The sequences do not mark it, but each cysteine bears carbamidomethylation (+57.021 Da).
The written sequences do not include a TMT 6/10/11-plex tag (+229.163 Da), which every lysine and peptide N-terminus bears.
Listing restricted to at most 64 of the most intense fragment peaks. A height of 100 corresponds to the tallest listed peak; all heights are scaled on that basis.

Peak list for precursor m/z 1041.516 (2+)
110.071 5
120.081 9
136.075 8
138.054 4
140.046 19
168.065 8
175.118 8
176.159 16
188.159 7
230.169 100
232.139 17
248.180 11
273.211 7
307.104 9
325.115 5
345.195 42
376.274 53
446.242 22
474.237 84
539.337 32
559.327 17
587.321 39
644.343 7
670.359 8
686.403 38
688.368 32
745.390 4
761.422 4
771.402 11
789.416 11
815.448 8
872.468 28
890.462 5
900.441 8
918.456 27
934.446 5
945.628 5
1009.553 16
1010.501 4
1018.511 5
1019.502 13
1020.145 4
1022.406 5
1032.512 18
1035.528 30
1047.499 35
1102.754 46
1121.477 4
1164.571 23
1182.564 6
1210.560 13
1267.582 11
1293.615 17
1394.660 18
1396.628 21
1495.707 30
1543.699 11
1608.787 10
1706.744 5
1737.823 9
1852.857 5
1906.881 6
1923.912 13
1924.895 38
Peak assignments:
whole tag: 230.169
b2+: 474.237
y1+: 376.274
b1+: 345.195
b3+: 587.321
y3+: 686.403
b7+: 1047.499
y2+: 539.337
b4+: 688.368
y10+: 1495.707
y6+: 1035.528
y5+: 872.468
b6+: 918.456
y7+: 1164.571
a2+: 446.242
b10+: 1396.628
precursor-H2O++: 1032.512
y9+: 1394.660
y8+: 1293.615
a3+: 559.327
b8+: 1210.560
a7+: 1019.502
b11+: 1543.699
b5+: 789.416
b5-H2O+: 771.402
b9+: 1267.582
y11+: 1608.787
F immonium: 120.081
y12+: 1737.823
Y immonium: 136.075
y4+: 815.448
b4-H2O+: 670.359
b6-H2O+: 900.441
a8+: 1182.564
b12+: 1706.744
a6+: 890.462
y6-NH3+: 1018.511
a5+: 761.422
Leading candidate: DEITTEEYGEFYK (0.99)
Modifications: only the fixed ones
Molecular formula: C89[13C]8H142N16[15N]2O32
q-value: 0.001
Observed mass: 2081.017 Da
Specificity: one end was not made by the enzyme
Order not shown by the fragments: none

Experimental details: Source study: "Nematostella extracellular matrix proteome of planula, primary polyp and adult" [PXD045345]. The analysed material came from Nematostella vectensis. The sample: material: decellularized mesoglea (extracellular matrix). Digestion of the proteins employed trypsin. Spectra were acquired on Q Exactive.